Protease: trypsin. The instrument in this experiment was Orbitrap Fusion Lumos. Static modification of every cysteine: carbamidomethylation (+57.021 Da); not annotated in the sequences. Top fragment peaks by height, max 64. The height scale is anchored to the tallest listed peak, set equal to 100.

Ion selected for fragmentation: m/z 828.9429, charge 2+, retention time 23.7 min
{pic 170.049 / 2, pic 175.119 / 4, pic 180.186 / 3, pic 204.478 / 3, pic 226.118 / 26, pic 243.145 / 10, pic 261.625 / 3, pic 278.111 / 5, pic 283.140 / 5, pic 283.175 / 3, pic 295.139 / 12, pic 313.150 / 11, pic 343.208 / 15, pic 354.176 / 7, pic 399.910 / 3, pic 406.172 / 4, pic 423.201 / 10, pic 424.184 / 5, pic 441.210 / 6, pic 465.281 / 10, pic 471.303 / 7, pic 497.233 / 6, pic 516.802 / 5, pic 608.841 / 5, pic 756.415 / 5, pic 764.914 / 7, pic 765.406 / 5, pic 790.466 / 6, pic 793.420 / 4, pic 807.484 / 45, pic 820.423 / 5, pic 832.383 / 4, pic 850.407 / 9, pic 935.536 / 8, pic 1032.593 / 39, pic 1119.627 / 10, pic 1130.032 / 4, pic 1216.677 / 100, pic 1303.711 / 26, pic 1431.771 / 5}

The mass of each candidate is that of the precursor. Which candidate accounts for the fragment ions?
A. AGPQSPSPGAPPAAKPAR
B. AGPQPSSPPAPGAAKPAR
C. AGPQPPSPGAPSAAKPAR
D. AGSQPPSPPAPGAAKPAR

A

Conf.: secure
Interpreted peaks: 175.119 = y1; 226.118 = b3; 283.140 = internal GPQ; 295.139 = internal PQS-H2O; 313.150 = internal PQS; 343.208 = y3; 354.176 = b4; 423.201 = b5-H2O; 424.184 = b5-NH3; 441.210 = b5; 465.281 = internal PPAAK; 471.303 = y4; 497.233 = internal PQSPS; 516.802 = y11^2+; 608.841 = y13^2+; 764.914 = y16^2+; 793.420 = y17^2+; 807.484 = y8; 820.423 = precursor-NH3^2+; 850.407 = b10; 935.536 = y10; 1032.593 = y11; 1119.627 = y12; 1216.677 = y13; 1303.711 = y14; 1431.771 = y15